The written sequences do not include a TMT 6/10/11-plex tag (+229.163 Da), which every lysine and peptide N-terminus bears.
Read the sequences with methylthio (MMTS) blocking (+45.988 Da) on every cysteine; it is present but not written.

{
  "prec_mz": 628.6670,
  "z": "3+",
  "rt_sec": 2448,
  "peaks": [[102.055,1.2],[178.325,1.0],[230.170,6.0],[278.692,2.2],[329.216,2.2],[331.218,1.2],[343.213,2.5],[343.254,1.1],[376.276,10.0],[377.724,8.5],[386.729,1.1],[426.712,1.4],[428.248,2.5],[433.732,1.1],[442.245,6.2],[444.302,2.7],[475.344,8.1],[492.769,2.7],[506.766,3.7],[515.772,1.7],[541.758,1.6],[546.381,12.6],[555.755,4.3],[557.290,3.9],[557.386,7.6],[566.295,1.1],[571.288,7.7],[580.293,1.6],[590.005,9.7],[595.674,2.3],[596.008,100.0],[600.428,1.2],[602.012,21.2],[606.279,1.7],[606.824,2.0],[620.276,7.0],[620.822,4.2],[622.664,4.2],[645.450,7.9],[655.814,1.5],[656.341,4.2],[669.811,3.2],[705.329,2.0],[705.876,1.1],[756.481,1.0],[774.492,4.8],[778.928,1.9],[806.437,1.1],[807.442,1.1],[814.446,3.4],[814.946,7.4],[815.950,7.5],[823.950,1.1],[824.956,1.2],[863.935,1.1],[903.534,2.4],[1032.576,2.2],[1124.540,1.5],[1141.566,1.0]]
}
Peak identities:
376.28: y1
475.34: y2
546.38: y3
645.45: y4
774.49: y5
903.53: y6
1032.58: y7
343.25: b1
278.69: b3²⁺
343.21: b4²⁺
426.71: b5²⁺
555.76: b7²⁺
620.28: b8²⁺
669.81: b9²⁺
705.33: b10²⁺
756.48: y5-H2O
655.81: y9-H2O²⁺
377.72: b5-H3PO4²⁺
442.25: b6-H3PO4²⁺
506.77: b7-H3PO4²⁺
1141.57: b8-H3PO4
571.29: b8-H3PO4²⁺
620.82: b9-H3PO4²⁺
656.34: b10-H3PO4²⁺
705.88: b11-H3PO4²⁺
596.01: prec-H3PO4³⁺
622.66: prec-H2O³⁺
102.06: E immonium
230.17: tag ion
Candidate peptides:
- LGRES[Phospho]EEEVAVK: 99%
Modified residues: phosphorylation on S5; Calculated monoisotopic mass: 1882.9807 Da; Mass error: -0.8 ppm; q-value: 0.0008; Precursor neutral mass: 1882.979 Da; Termini: one end was not made by the enzyme; Order not fixed by the main ion series: G2-R3

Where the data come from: The sample analysed here came from Mus musculus. Recorded for this sample: strain: C57BL/6J; material: quadriceps muscle; extract: TiO2 phosphopeptide enrichment (acetyl-lysine flow-through); sex: female; mixed groups: young, aged, aged + Corylin, pooled reference. The enzyme used for digestion was trypsin. Instrument = Orbitrap Fusion Lumos.